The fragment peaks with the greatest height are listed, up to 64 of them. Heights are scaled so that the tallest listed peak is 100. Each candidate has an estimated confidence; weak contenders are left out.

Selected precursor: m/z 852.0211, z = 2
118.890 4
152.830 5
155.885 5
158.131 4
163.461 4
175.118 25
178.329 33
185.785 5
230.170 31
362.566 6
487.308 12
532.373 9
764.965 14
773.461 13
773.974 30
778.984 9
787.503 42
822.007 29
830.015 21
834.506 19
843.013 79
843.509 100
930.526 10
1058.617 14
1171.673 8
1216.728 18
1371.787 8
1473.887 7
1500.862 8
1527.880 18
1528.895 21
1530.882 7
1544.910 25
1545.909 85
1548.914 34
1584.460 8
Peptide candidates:
* EK[+229.1629]GTWVQLK[+229.1629]R, 0.98
Modified residues: a TMT 6/10/11-plex tag on K2 and a TMT 6/10/11-plex tag on K9; Molecular formula: C72[13C]8H133N19[15N]2O19; Calculated mass: 1702.0296 Da; Precursor error: -1.1 ppm; Protein match: Large ribosomal subunit protein eL21 (RPL21, P46778); Observed mass: 1702.028 Da
Matched peaks: prec-NH3(2+) 843.509; prec-H2O(2+) 843.013; y9(2+) 787.503; cleaved tag 230.170; y1 175.118; b9 1528.895; y8 1216.728; b9(2+) 764.965; b2 487.308; b6 930.526; y2 532.373; y9-NH3(2+) 778.984; b8 1171.673

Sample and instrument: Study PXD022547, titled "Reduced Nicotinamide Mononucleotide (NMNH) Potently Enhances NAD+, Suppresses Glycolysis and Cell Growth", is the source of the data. This one is from Homo sapiens. Cleavage enzyme: trypsin. Acquired on Orbitrap Fusion Lumos with HCD.